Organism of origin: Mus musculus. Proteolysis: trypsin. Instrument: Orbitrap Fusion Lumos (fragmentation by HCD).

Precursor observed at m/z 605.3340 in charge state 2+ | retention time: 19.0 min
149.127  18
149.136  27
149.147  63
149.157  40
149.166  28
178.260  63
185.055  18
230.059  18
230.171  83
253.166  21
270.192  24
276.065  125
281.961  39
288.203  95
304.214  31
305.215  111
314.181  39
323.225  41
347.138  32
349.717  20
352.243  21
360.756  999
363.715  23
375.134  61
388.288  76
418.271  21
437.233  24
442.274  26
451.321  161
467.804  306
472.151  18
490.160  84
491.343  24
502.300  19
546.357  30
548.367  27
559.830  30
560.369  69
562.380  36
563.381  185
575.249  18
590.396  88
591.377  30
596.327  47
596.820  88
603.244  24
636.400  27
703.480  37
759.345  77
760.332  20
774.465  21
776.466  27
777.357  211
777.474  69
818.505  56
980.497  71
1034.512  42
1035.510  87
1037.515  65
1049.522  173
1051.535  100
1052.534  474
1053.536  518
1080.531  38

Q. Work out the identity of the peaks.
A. 467.804 (y_5²⁺); 451.321 (y_1); 276.065 (b_2); 305.215 (whole tag); 596.820 (precursor-NH3²⁺); 590.396 (y_2-NH3); 490.160 (b_4); 759.345 (b_6); 375.134 (b_3); 818.505 (y_4-NH3); 596.327 (precursor-H2O²⁺); 703.480 (y_3-NH3); 347.138 (a_3); 603.244 (b_5); 418.271 (y_4²⁺); 472.151 (b_4-H2O); 575.249 (a_5)

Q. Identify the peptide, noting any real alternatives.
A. C[+57.0215]DVDIRK[+304.2071]
Estimated confidence: 95%
Close rivals: none close

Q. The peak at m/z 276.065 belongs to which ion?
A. The peak at m/z 276.065 is assigned to b_2, which represents the first 2 residues (CD), charge 1+.

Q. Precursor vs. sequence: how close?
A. Calculated m/z 605.3327 implies an error of +2.2 ppm.

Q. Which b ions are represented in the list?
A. b2, b3, b4, b5 and b6.

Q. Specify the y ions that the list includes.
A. y1, y4 and y5.